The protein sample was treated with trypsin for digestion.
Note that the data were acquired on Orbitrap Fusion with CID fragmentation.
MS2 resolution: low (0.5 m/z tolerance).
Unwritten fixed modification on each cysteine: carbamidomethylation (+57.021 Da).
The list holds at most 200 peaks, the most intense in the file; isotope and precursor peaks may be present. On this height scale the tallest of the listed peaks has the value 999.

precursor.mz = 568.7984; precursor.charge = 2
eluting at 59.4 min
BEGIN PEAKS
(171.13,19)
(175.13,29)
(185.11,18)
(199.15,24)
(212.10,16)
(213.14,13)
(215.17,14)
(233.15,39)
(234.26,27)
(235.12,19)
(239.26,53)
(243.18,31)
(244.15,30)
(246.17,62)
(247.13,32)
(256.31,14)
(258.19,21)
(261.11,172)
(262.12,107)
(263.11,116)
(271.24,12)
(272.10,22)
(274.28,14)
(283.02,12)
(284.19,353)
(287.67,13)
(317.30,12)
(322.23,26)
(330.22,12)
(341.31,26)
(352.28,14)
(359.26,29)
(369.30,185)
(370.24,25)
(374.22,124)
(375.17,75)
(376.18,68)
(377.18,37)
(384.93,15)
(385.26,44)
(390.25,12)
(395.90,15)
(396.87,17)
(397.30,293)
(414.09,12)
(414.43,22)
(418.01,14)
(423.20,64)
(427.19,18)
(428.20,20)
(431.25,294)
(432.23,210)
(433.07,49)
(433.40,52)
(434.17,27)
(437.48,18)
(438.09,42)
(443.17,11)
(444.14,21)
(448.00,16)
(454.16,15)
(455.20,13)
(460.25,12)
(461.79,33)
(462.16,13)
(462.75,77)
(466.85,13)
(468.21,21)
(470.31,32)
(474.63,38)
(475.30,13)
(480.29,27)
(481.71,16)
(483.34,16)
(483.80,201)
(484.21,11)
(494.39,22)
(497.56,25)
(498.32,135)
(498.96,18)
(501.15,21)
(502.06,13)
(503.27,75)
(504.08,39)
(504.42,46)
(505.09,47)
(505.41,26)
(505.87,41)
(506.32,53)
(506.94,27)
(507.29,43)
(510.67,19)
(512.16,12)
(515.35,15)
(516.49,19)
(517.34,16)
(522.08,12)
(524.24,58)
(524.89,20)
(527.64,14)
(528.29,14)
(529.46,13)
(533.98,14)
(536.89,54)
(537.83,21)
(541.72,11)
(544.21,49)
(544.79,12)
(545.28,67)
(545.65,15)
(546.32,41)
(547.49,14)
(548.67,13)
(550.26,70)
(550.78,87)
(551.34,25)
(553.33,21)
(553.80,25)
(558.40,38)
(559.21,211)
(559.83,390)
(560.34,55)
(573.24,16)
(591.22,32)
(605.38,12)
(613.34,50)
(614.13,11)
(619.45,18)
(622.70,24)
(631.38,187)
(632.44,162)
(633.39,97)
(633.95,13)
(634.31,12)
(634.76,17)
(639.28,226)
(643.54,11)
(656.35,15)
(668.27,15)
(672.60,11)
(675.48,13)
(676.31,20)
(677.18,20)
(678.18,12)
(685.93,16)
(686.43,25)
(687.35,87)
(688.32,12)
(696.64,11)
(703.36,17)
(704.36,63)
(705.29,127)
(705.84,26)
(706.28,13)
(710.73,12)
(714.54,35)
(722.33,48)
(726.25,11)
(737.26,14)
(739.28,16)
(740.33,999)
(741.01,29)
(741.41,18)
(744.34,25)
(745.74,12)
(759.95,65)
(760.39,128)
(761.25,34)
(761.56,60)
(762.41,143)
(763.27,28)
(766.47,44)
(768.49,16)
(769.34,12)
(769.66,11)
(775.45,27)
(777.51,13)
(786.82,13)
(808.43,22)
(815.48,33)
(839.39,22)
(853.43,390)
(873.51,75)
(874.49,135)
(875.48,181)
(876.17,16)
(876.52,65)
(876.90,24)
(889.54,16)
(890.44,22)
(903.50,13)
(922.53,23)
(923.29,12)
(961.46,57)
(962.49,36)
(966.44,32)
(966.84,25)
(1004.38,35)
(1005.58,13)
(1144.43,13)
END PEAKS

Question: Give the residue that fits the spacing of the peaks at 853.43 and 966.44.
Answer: For a gap of 113.01, the match is leucine or isoleucine (L/I), with residue mass 113.08.

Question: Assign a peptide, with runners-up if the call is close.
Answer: GLLITDTTM(+15.99)R
Confidence in the match: confident, 99%

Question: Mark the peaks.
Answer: 175.13 [y1], 284.19 [b3], 322.23 [y2], 369.30 [a4], 397.30 [b4], 423.20 [y3], 480.29 [b5-H2O], 483.80 [y8++], 498.32 [b5], 524.24 [y4], 559.83 [precursor-H2O++], 613.34 [b6], 639.28 [y5], 722.33 [y6-H2O], 740.33 [y6], 815.48 [b8], 853.43 [y7], 966.44 [y8]

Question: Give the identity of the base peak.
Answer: For m/z 740.33, the assignment is y6: the last 6 residues (TDTTMR), charge 1+.

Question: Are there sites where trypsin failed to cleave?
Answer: No missed cleavages.

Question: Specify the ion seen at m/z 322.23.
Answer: The ion at m/z 322.23 is y2, corresponding to the last 2 residues (MR), charge 1+.